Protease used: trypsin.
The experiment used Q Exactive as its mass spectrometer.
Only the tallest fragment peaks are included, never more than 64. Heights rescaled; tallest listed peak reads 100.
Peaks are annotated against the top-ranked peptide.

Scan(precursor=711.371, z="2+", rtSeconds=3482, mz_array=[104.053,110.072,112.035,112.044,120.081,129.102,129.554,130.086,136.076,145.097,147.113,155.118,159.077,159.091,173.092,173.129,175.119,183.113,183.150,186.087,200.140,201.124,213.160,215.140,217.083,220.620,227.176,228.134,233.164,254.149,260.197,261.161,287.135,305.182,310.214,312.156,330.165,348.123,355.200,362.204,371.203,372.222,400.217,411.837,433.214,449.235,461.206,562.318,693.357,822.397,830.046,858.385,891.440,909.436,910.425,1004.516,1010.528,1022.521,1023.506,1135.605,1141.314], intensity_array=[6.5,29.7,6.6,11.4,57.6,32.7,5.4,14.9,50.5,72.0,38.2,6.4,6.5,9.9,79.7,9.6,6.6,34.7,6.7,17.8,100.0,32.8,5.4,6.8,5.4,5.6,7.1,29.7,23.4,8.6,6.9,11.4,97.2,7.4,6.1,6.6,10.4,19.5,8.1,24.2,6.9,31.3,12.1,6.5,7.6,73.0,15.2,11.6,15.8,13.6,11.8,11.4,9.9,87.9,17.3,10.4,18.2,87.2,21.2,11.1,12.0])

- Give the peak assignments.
  147.113,y1
305.182,y3
362.204,y4
449.235,y5
562.318,y6
693.357,y7
822.397,y8
909.436,y9
1022.521,y10
1135.605,y11
173.092,b2
287.135,b3
400.217,b4
129.102,y1-H2O
130.086,y1-NH3
200.140,y2-H2O
201.124,y2-NH3
1004.516,y10-H2O
145.097,a2
372.222,a4
159.077,internal SA
186.087,internal AN
217.083,internal SE
227.176,internal IL
228.134,internal NI
312.156,internal LSE-H2O
330.165,internal LSE
348.123,internal SEM
461.206,internal LSEM
104.053,M immonium

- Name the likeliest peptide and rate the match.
  TANILSEMLSGSAK (high, 99%)

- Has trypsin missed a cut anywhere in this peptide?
  Count: 0.